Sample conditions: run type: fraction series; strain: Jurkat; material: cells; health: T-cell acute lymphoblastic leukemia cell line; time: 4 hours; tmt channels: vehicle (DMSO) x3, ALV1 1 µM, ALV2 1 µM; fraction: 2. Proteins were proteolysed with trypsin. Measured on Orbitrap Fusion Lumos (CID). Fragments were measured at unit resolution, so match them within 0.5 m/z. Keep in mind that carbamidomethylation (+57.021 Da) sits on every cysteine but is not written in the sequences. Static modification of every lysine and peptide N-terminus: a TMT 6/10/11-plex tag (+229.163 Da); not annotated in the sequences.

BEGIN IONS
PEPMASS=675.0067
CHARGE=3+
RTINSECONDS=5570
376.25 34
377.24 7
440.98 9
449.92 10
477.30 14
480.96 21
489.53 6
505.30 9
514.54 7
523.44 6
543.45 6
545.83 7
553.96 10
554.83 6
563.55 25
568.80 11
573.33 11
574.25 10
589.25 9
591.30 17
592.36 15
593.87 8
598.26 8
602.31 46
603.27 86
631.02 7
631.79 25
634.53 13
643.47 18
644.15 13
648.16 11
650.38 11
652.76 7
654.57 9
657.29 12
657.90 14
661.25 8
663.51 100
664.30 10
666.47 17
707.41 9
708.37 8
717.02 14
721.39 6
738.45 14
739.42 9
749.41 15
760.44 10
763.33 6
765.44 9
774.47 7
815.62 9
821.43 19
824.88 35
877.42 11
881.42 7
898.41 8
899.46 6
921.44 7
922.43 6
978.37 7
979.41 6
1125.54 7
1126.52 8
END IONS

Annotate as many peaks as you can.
[(376.25, "y1+ +K"), (477.30, "y2+ +T"), (591.30, "y3+ +N"), (738.45, "y4+ +F"), (898.41, "y5+ +C"), (449.92, "y5++"), (523.44, "y6++ +F"), (602.31, "y8++ +TG"), (631.02, "y9++ +G"), (666.47, "y10++ +A"), (774.47, "y12++ +SE"), (763.33, "b5+"), (921.44, "b7+ +GT"), (978.37, "b8+ +G"), (1125.54, "b9+ +F"), (563.55, "b9++"), (643.47, "b10++ +C"), (717.02, "b11++ +F"), (573.33, "y3-H2O+"), (721.39, "y4-NH3+"), (881.42, "y5-NH3+"), (480.96, "b8-H2O++"), (739.42, "y4+ iso1")]

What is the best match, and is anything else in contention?
M[Oxidation]VSEAGTGFCFNTK (confidence 99%)

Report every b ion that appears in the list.
b5, b7, b8, b9, b10 and b11.

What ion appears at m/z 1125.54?
The ion b9+ accounts for m/z 1125.54: the first 9 residues (MVSEAGTGF), charge 1+.

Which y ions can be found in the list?
y1, y2, y3, y4, y5, y6, y8, y9, y10 and y12.

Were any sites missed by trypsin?
The peptide contains none.